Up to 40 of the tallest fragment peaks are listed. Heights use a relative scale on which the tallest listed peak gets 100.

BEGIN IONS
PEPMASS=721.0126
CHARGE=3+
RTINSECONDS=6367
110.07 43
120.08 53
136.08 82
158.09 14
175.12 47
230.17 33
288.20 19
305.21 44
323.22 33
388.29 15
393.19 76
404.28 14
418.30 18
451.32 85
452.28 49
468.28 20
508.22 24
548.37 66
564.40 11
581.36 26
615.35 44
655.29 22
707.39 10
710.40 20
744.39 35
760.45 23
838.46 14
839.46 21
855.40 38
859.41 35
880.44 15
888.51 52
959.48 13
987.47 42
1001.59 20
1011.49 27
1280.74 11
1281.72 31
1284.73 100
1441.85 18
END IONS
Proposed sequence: [+304.2071]-FYEDQYGVSLFN[+0.9840]SMR, 99%
Modifications: a TMTpro tag on the N-terminus and deamidation on N12
Chemical formula: C92[13C]7H142N20[15N]2O30S
Matched intensity: 47%
Backbone bonds with an ion: 11 of 14
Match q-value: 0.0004
Protein match: Protein Niban 2 (Niban2, Q8R1F1)
Position in protein: 31-45
Species: Mus musculus
Order taken from the database: G7-V8, S9-L10, S13-M14
Fragment assignments:
Imm-F: 120.08
Imm-Y: 136.08
y1-NH3: 158.09
y1: 175.12
intact tag: 305.21
y3: 393.19
b1: 452.28
y4: 508.22
b2: 615.35
y5: 655.29
b3: 744.39
y7: 855.40
b4: 859.41
a5: 959.48
b5: 987.47
y9: 1011.49

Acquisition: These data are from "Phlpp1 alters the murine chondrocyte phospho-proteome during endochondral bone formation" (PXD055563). The sample was taken from Mus musculus. Sample conditions: material: chondrocytes; extract: total protein (unenriched); fraction: 03. Digest: trypsin. MS instrument: Orbitrap Fusion Lumos.